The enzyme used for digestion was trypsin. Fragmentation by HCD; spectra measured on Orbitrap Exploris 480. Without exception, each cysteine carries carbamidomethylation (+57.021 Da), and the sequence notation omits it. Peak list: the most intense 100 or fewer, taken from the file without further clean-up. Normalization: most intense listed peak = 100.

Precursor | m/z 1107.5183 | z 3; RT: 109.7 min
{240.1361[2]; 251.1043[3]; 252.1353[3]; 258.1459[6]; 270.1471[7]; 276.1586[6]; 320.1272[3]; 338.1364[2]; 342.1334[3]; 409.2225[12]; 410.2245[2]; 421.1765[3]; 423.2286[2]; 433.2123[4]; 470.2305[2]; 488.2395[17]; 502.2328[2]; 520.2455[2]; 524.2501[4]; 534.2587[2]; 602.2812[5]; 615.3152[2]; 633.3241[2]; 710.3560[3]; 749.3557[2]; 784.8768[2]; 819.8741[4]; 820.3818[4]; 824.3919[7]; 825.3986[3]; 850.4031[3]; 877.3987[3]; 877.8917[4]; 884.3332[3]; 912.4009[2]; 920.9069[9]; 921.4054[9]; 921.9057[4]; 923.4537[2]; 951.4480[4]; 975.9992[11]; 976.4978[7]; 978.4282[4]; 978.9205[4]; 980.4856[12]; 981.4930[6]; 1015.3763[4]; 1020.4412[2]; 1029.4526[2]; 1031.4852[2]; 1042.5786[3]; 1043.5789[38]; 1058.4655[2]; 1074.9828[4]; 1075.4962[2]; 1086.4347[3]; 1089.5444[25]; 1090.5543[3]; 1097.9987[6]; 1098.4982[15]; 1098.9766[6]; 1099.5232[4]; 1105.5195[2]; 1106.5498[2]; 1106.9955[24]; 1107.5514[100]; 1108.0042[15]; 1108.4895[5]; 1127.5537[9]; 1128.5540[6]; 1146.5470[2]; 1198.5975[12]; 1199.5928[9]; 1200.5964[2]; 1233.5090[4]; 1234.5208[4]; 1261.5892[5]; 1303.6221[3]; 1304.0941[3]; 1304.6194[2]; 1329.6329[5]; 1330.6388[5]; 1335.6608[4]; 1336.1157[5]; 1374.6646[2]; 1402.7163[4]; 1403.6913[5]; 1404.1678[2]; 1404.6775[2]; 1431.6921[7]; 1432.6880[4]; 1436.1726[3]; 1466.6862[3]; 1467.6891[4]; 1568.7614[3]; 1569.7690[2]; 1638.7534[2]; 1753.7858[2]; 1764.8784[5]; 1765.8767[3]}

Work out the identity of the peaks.
  258.1459 y2-H2O
  270.1471 b3-H2O
  276.1586 y2
  320.1272 internal-SYS-H2O
  338.1364 internal-SYS
  342.1334 internal-PDE
  433.2123 b4-H2O
  470.2305 y4-H2O
  488.2395 y4
  520.2455 b5-H2O
  602.2812 y5
  633.3241 b6-H2O
  749.3557 y6
  784.8768 y13^2
  850.4031 y7
  951.4480 y8
  1031.4852 y17^2
  1098.4982 y9
  1261.5892 y10
  1374.6646 y11
  1431.6921 y12
  1432.6880 y12 13C
  1568.7614 y13
  1569.7690 y13 13C
  1764.8784 y15
  1765.8767 y15 13C

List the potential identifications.
1. VTSYSIWQM(+15.99)FHCPVHGLYFTTFNPDEK: 0.99

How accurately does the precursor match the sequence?
Calc. m/z 1107.5108, error +6.7 ppm.

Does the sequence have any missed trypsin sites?
It has none.

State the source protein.
Ommochrome-binding protein-like (A0A8R2QZG2), residues 132 to 158.